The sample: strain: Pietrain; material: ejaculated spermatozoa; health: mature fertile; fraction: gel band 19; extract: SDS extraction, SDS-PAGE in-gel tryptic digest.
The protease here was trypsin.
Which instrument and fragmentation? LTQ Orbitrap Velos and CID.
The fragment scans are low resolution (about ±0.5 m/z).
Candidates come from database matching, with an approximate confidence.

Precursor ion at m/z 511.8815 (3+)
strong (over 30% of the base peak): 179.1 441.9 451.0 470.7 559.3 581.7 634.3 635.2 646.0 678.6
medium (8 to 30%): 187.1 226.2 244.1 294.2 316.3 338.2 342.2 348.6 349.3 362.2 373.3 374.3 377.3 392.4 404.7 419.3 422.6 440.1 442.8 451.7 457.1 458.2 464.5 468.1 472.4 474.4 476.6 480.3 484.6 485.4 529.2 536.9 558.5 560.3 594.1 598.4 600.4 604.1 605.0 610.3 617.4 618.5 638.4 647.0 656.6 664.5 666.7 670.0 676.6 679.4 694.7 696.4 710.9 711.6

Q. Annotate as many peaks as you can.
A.
m/z 179.1: y1 +C(+57.02)
m/z 316.3: y2 +H
m/z 373.3: y3 +G
m/z 559.3: y4 +W
m/z 377.3: y6²⁺ +GH
m/z 451.0: y7²⁺ +F
m/z 646.0: y10²⁺ +KFD
m/z 244.1: b2 +NE
m/z 634.3: b5 +KFD
m/z 678.6: b11²⁺
m/z 581.7: y9²⁺ or b9²⁺
m/z 560.3: y4 iso1
m/z 635.2: b5 iso1

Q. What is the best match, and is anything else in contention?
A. NEKFDFGHWGHC(+57.02)
Confidence in the match: 0.99

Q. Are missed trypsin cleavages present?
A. The number of missed sites is 1: after K3.